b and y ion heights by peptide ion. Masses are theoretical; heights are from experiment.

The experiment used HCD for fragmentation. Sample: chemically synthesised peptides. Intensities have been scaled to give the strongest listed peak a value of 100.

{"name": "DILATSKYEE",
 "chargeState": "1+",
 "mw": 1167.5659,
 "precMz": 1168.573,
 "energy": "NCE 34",
 "Mz": [229.118, 342.202, 413.239, 440.166, 514.287, 568.261, 601.319, 655.293, 729.414, 756.341, 827.378, 892.477, 1021.520],
 "rel_int": [75, 100, 57, 8, 27, 43, 6, 34, 4, 23, 13, 48, 18],
 "assignment": ["b2", "b3", "b4", "y3", "b5", "y4", "b6", "y5", "b7", "y6", "y7", "b8", "b9"]}

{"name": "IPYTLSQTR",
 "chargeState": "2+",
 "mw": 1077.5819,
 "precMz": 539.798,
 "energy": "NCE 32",
 "Mz": [175.119, 211.144, 276.167, 302.674, 353.198, 374.207, 404.225, 434.730, 475.255, 483.256, 491.257, 588.339, 604.341, 705.389, 868.452, 965.505],
 "rel_int": [4, 17, 2, 1, 1, 3, 4, 2, 5, 100, 31, 1, 33, 99, 76, 31],
 "assignment": ["y1", "b2", "y2", "y5^2+", "y6^2+", "b3", "y3", "y7^2+", "b4", "y8^2+", "y4", "b5", "y5", "y6", "y7", "y8"]}

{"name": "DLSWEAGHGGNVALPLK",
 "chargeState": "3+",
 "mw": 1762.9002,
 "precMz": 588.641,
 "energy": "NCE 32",
 "Mz": [147.113, 229.118, 260.197, 316.150, 357.250, 470.334, 503.296, 531.806, 541.371, 567.325, 631.846, 640.439, 724.886, 754.482, 768.402, 811.504, 868.525, 1005.584, 1062.605, 1124.476, 1133.643, 1262.685],
 "rel_int": [21, 46, 8, 10, 100, 13, 17, 12, 9, 31, 37, 2, 36, 1, 80, 6, 29, 8, 12, 2, 9, 4],
 "assignment": ["y1", "b2", "y2", "b3", "y3", "y4", "y10^2+", "y11^2+", "y5", "y12^2+", "y13^2+", "y6", "y14^2+", "y7", "y15^2+", "y8", "y9", "y10", "y11", "b11", "y12", "y13"]}